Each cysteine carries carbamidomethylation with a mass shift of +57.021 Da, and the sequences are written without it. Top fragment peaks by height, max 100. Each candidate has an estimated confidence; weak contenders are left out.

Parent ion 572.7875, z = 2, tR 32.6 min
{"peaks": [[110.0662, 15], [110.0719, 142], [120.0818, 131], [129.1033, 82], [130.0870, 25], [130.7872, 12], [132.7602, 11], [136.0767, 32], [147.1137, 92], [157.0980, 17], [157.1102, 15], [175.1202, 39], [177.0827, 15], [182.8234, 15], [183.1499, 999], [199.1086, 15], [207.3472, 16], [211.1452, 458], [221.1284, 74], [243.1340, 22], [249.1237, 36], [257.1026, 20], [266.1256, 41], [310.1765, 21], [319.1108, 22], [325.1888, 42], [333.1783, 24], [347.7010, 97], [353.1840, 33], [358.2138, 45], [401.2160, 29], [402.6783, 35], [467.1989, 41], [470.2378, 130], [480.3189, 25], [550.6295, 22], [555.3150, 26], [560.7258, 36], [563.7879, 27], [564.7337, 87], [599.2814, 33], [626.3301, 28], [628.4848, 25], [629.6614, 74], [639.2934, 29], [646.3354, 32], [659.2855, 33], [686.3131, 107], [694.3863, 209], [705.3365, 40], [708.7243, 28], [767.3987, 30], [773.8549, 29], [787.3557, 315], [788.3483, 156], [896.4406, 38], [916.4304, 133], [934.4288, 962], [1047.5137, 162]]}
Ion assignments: 147.1137 is y1, 333.1783 is y3, 470.2378 is y4, 599.2814 is y5, 686.3131 is y6, 787.3557 is y7, 934.4288 is y8, 1047.5137 is y9, 211.1452 is b2, 358.2138 is b3, 129.1033 is y1-H2O, 130.0870 is y1-NH3, 183.1499 is a2, 563.7879 is parent-H2O 2+, 221.1284 is internal FT-CO, 249.1237 is internal FT, 110.0719 is immonium H, 120.0818 is immonium F
Best match: PIFTSEHGEK (very strong)
PTMs: none; Monoisotopic mass: 1143.5560 Da; Precursor error: +3.8 ppm; Explained intensity: 70%; From protein: Cytoplasmic protein NCK2 (NCK2, O43639); Residues: 363-372; Species: Homo sapiens; Observed mass: 1143.560 Da; Order taken from the database: G8-E9

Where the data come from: The sample material stems from Homo sapiens. The data were collected using HCD fragmentation.